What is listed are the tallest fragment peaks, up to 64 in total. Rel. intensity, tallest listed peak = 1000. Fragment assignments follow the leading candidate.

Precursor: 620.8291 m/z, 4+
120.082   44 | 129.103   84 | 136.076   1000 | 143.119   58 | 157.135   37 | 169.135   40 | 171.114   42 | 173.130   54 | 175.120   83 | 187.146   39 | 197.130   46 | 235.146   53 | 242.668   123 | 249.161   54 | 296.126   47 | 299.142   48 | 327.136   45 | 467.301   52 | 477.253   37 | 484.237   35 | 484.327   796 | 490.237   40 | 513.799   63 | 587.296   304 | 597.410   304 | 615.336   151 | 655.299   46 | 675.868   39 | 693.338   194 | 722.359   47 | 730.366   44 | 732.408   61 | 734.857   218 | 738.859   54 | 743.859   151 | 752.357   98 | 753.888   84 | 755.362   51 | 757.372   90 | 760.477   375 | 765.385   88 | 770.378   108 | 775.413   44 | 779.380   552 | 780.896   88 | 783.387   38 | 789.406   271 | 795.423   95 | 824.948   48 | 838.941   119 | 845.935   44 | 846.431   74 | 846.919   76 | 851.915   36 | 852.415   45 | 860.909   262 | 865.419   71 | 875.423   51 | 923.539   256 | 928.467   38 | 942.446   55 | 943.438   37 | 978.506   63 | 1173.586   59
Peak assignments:
- y1 +R, 175.120
- y4 +PVI, 484.327
- y4^2, 242.668
- y5 +L, 597.410
- y6 +Y, 760.477
- y7 +Y, 923.539
- b6, 757.372
- b8^2 +PV, 477.253
- b10 +GY, 1173.586
- b10^2, 587.296
- b12^2 +PD, 693.338
- b13^2 +T, 743.859
- b14^2 +A, 779.380
- b15^2 +Y, 860.909
- b16^2 +Y, 942.446
- y4-17, 467.301
- b13-18^2, 734.857
- b14-18^2, 770.378
- internal PV-28, 169.135
- internal PV, 197.130
- internal YY-28, 299.142
- internal YY, 327.136
- Imm-Y, 136.076
Peptide call: RYGKDHPVGYPDTAYYLPVIR
Confidence: near certain, 99%
Formula: C116H170N30O31
Calculated monoisotopic mass: 2479.2648 Da
Explained intensity: 66%
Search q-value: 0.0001
Protein: CO-methylating acetyl-CoA synthase (SAMN02745219_00980, A0A1M6DN89)

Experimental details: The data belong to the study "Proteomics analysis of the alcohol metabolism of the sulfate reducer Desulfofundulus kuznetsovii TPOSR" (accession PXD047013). Organism of origin: Desulfofundulus sp. TPOSR. Sample conditions: strain: TPOSR (DSM 110707); genome: GCF_011393055.1; material: cells; treatment: lactate (20 mM) as electron donor; time: mid-exponential phase. Proteins were cut into peptides with trypsin. The peptide ions were fragmented by HCD; the mass spectrometer was Orbitrap Exploris 480.